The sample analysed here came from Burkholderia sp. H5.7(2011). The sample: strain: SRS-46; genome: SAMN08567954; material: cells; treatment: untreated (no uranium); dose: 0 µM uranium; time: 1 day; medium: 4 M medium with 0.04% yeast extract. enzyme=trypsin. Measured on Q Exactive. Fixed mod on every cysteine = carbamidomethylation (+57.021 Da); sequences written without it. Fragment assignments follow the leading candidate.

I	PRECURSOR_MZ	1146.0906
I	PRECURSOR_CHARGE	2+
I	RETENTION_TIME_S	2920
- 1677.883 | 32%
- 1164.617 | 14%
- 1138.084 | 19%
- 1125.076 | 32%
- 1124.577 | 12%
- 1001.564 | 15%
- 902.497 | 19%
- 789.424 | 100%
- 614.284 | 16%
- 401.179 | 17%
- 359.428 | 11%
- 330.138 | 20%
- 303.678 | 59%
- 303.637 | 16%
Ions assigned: 789.424: y6+, 902.497: y7+ +I, 1001.564: y8+ +V, 1164.617: y9+ +Y, 1677.883: y14+, 330.138: b3+ +[Carbamyl]-TNA, 401.179: b4+ +A, 614.284: b6+ +NV
ID: [Carbamyl]-TNAANVAKDQAYVIPFEQLR (prob. 0.40)
Neutral mass: 2290.167 Da